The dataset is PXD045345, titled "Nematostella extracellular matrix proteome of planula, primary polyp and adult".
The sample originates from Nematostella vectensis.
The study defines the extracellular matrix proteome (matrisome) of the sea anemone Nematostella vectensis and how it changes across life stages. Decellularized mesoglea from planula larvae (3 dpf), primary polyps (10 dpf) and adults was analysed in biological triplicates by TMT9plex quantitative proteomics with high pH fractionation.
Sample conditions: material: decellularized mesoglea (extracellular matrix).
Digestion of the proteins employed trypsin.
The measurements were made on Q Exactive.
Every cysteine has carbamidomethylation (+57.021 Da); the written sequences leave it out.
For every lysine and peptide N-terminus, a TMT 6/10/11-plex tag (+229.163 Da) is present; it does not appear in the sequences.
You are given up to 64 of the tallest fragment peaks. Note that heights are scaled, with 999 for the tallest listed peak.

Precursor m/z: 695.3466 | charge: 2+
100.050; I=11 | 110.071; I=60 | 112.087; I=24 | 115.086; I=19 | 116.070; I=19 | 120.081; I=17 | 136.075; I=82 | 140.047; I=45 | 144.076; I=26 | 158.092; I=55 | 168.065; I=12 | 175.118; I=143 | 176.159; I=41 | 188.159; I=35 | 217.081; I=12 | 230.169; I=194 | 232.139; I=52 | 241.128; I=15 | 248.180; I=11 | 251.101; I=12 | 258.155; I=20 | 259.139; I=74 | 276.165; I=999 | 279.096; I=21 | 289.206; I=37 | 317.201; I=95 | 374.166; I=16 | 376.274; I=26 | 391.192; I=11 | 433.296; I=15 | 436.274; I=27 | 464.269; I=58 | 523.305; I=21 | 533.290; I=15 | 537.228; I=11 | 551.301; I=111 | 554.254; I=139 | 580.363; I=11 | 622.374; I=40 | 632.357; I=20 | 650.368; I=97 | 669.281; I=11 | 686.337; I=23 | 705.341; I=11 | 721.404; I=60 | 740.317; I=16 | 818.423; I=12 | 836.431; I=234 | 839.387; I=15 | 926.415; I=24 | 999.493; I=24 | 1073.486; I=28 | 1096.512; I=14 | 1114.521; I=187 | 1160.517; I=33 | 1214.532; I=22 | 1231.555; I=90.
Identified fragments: y1 175.118 | y2 276.165 | y3 391.192 | y4 554.254 | y5 669.281 | y6 740.317 | y7 839.387 | y8 926.415 | y9 1073.486 | b1 317.201 | b2 464.269 | b3 551.301 | b4 650.368 | b5 721.404 | b6 836.431 | b7 999.493 | b8 1114.521 | y1-NH3 158.092 | y2-H2O 258.155 | y2-NH3 259.139 | y3-NH3 374.166 | y4-NH3 537.228 | b3-H2O 533.290 | b4-H2O 632.357 | b6-H2O 818.423 | b8-H2O 1096.512 | a1 289.206 | a2 436.274 | a3 523.305 | a4 622.374 | p-H2O^2 686.337 | int. N(deam)T 217.081 | int. DY-CO 251.101 | int. DY 279.096 | imm. R-NH3 112.087 | imm. F 120.081 | imm. Y 136.075 | intact tag 230.169
Ranking:
1) SFSVADYN(deam)TR - secure
Mods: deamidation on N8 | Formula: C58[13C]4H93N14[15N]O21 | Explained intensity: 84% | Bonds covered: 9 of 9 | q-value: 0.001 | Species: Nematostella vectensis | Precursor neutral mass: 1388.679 Da